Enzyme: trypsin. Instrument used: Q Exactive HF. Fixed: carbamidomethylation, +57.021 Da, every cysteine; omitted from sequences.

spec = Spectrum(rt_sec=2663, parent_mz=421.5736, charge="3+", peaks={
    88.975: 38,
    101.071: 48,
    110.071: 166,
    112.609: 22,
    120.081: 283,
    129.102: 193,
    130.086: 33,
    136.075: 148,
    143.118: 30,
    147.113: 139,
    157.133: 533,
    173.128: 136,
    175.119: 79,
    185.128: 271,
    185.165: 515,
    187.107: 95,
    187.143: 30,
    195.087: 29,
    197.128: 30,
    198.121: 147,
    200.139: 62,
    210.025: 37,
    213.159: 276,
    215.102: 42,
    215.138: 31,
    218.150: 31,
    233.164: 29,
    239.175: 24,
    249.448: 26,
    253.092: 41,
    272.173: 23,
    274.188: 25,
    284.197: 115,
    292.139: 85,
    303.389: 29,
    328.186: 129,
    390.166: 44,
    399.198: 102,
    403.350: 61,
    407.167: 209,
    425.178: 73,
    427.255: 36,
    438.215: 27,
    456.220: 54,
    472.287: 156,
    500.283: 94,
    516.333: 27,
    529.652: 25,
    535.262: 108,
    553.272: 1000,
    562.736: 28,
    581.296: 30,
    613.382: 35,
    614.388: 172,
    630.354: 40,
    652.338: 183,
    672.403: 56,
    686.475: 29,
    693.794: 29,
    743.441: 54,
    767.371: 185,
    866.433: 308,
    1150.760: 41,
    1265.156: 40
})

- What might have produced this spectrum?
  1) ALVLVDVPGHDK (prob. 99%)

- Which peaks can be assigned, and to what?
  Imm-H: 110.071
y1-18: 129.102
y1-17: 130.086
y1: 147.113
a2: 157.133
b2: 185.128
int LV-28: 185.165
int VD-28: 187.107
int GH: 195.087
int VP: 197.128
int LV: 213.159
int VD: 215.102
int HD: 253.092
b3: 284.197
int PGH: 292.139
int LVD: 328.186
y3: 399.198
int PGHD: 407.167
int VLVD: 427.255
y4: 456.220
y5-18: 535.262
y5: 553.272
y6: 652.338
y7: 767.371
y8: 866.433

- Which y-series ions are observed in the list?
  y1, y3, y4, y5, y6, y7 and y8.

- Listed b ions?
  b2 and b3.